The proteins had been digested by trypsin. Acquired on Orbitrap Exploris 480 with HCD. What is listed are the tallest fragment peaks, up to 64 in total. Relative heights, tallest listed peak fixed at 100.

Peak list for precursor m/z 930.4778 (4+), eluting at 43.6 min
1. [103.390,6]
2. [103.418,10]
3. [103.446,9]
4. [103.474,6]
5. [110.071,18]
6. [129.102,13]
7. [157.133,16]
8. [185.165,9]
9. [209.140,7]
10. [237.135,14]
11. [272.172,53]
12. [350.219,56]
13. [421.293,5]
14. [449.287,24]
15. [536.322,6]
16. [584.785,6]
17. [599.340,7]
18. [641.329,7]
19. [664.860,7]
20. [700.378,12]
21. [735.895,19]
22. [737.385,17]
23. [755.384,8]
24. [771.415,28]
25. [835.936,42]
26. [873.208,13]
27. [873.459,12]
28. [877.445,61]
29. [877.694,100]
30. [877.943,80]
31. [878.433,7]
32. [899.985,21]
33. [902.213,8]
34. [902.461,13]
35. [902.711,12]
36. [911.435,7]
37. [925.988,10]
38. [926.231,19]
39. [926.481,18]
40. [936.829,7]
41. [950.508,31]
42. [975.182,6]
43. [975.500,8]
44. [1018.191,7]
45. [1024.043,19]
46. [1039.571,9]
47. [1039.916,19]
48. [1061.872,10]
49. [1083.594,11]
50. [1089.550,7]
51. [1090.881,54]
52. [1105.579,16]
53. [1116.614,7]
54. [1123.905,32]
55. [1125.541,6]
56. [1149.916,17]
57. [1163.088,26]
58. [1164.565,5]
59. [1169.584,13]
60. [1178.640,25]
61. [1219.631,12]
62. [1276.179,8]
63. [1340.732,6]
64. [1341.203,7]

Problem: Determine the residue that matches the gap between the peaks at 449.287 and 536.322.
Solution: With a residue mass of 87.032, serine (S) matches the gap of 87.035.

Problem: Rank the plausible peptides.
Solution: IVHVSMEDKELIDYFTKEAAAMGGNTVVIREPR (99%)

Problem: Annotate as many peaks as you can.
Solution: 110.071 imm(H), 185.165 a2, 209.140 internal VH-CO, 237.135 internal VH, 272.172 y2, 350.219 b3, 421.293 a4, 449.287 b4, 536.322 b5, 584.785 b10 2+, 599.340 y11 2+, 641.329 b11 2+, 664.860 y12 2+, 700.378 y13 2+, 735.895 y14 2+, 737.385 y20 3+, 755.384 b13 2+, 771.415 y15 2+, 835.936 y16 2+, 877.445 y31 4+, 877.694 y31 4+ isotope, 877.943 y31 4+ 2nd isotope, 899.985 y17 2+, 902.213 y32 4+, 902.461 y32 4+ isotope, 902.711 y32 4+ 2nd isotope, 911.435 b8, 925.988 parent-H2O 4+, 926.231 parent-NH3 4+, 926.481 parent-NH3 4+ isotope, 936.829 y25 3+, 950.508 y18 2+, 975.182 y26 3+, 1018.191 y27 3+, 1024.043 y19 2+, 1061.872 y28 3+, 1089.550 b18 2+, 1090.881 y29 3+, 1105.579 y20 2+, 1123.905 y30 3+, 1149.916 b31 3+, 1163.088 y21 2+, 1169.584 y31 3+, 1219.631 y22 2+, 1276.179 y23 2+